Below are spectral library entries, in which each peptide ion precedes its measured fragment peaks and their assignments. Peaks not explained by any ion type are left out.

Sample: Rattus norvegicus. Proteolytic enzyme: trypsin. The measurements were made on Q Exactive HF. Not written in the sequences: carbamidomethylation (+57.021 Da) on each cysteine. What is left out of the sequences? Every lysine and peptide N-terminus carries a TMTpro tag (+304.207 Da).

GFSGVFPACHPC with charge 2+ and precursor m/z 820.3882
110.071;76.2 [H immonium]
120.081;21.2 [F immonium]
169.097;6.1 [internal PA]
179.049;17.8 [y1]
235.119;6.4 [internal HP]
276.102;63.4 [y2]
305.215;16.2 [cleaved tag]
329.128;13.7 [internal PAC]
413.160;7.7 [y3]
466.187;9.3 [internal PACH]
509.304;7.2 [b2]
596.338;8.3 [b3]
724.433;18.0 [a5]
741.281;21.4 [y6]
752.427;72.9 [b5]
871.500;12.8 [a6]
888.349;6.0 [y7]
899.495;100.0 [b6]
1067.586;22.0 [b8]
1199.622;11.9 [a9]
1227.617;19.6 [b9]
Certainty: confident

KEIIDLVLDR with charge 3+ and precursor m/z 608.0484
175.119;31.9 [y1]
615.383;33.7 [y5]
843.493;5.9 [y7]
866.559;5.7 [b2]
956.579;6.4 [y8]
979.644;5.7 [b3]
1085.621;7.9 [y9]
1207.762;24.3 [b5]
1419.910;7.4 [b7]
1648.004;11.1 [b9]
1822.130;100.0 [prec]
Certainty: confident